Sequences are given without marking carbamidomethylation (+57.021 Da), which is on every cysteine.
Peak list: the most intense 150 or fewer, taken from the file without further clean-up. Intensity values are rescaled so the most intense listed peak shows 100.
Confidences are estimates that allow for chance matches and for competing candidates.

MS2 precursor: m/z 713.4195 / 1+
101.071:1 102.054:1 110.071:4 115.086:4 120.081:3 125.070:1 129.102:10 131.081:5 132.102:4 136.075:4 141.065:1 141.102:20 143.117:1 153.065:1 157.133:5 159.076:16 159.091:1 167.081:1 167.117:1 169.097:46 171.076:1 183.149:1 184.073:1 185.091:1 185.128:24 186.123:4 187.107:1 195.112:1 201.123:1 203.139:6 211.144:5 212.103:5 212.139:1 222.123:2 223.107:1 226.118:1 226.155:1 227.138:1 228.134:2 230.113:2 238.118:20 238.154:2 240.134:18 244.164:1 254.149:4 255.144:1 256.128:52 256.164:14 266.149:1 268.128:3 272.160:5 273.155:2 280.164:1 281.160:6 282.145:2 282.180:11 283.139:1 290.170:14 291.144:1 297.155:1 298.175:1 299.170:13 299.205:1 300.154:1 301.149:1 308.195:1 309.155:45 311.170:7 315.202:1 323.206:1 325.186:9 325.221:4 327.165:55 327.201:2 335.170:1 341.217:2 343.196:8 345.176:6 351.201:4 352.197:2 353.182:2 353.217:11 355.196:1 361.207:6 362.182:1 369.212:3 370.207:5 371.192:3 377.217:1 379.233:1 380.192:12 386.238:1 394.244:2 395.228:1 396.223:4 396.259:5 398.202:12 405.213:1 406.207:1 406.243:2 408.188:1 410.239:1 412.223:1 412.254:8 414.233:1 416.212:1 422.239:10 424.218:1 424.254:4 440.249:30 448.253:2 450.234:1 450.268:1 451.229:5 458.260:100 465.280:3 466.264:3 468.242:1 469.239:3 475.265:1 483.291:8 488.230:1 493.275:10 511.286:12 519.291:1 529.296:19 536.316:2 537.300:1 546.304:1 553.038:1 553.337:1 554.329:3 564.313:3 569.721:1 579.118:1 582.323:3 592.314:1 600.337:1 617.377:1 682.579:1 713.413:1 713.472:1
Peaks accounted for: y1+ (132.102), y2+ (203.139), y3+ (290.170), y4+ (361.207), y5+ (458.260), y6+ (529.296), y7+ (600.337), b2+ (185.128), b3+ (256.164), b4+ (353.217), b5+ (424.254), b6+ (511.286), b7+ (582.323), y3-H2O+ (272.160), y4-H2O+ (343.196), y5-H2O+ (440.249), b5-H2O+ (406.243), b6-H2O+ (493.275), b7-H2O+ (564.313), a2+ (157.133), a4+ (325.221), a5+ (396.259), a6+ (483.291), a7+ (554.329), parent+ (713.413), int. ASA-H2O (212.103), int. ASA (230.113), int. PAS-H2O (238.118), int. AAP (240.134), int. PAS (256.128), int. AAPA (311.170), int. APAS (327.165)
Top candidate: LAAPASAL, highly likely; IAAPASAI, less likely
The I/L forms fit the peaks equally well.
PTMs: none
Intensity explained: 56%
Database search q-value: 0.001
Observed mass: 712.412 Da

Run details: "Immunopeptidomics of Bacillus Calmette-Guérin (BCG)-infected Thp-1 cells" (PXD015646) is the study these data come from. Conditions of this sample: organism: Homo sapiens infected with Mycobacterium bovis BCG; strain: THP-1; material: macrophage-like cells (PMA-differentiated); treatment: infection with BCG-GFP; extract: HLA class I-bound peptides (W6/32 immunoprecipitation); fraction: pooled even HPLC fractions. No protease was used to prepare these peptides. For these measurements the instrument was Orbitrap Fusion Lumos.